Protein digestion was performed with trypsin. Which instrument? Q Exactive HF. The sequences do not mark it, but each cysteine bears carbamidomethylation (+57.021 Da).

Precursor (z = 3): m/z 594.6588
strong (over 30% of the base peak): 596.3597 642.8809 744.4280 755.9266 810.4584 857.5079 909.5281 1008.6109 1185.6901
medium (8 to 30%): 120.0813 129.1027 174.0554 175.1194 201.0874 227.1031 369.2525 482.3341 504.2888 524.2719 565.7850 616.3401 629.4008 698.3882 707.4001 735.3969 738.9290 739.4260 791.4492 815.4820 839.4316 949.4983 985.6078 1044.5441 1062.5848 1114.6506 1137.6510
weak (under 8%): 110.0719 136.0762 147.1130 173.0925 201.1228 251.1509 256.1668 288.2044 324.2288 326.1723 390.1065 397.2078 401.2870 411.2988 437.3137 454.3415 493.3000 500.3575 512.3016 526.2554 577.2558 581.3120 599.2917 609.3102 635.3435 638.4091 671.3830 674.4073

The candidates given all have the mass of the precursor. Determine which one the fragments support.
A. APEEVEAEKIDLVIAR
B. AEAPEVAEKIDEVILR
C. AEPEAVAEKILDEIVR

B - AEAPEVAEKIDEVILR.

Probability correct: 99%
Ion assignments: 173.0925 = a(2) | 175.1194 = y(1) | 201.0874 = b(2) | 227.1031 = int. PE | 288.2044 = y(2) | 326.1723 = int. PEV | 397.2078 = int. APEV | 401.2870 = y(3) | 500.3575 = y(4) | 504.2888 = y(13)^3 | 526.2554 = int. PEVAE | 629.4008 = y(5) | 642.8809 = y(11)^2 | 707.4001 = y(12)^2 | 744.4280 = y(6) | 755.9266 = y(13)^2 | 791.4492 = y(14)^2 | 857.5079 = y(7) | 985.6078 = y(8) | 1114.6506 = y(9) | 1185.6901 = y(10)